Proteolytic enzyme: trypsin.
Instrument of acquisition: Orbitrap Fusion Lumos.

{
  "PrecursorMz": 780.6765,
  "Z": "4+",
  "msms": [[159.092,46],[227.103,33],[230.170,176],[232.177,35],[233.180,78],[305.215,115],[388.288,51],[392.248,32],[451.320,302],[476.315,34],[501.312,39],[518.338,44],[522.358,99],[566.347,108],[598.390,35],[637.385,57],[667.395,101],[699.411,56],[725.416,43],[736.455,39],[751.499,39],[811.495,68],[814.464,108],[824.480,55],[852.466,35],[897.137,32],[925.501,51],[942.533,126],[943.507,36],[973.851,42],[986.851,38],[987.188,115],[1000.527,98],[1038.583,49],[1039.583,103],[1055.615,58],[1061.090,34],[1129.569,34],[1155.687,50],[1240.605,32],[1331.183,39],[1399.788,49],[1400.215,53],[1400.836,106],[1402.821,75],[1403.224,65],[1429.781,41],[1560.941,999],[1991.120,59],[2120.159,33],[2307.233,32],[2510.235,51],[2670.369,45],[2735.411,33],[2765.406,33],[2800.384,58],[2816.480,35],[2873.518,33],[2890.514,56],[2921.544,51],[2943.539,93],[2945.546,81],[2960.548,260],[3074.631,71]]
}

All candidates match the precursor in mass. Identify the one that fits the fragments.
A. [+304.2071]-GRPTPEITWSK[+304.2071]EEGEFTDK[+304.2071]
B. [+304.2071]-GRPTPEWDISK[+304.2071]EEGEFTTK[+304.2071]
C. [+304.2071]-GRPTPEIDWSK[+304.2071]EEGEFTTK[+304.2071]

Choice A ([+304.2071]-GRPTPEITWSK[+304.2071]EEGEFTDK[+304.2071]).

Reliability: 0.99
Peak identities: y1 at 451.320 | b6 at 942.533 | tag ion at 305.215 | y2 at 566.347 | y4 at 814.464 | y3 at 667.395 | y6 at 1000.527 | b12 at 1991.120 | b7 at 1055.615 | b4-NH3 at 699.411 | b6-NH3 at 925.501 | b7-NH3 at 1038.583 | imm(W) at 159.092 | b2 at 518.338 | b10 at 1429.781 | b2-NH3 at 501.312 | y5 at 943.507 | y7 at 1129.569 | b13 at 2120.159 | y8-H2O at 1240.605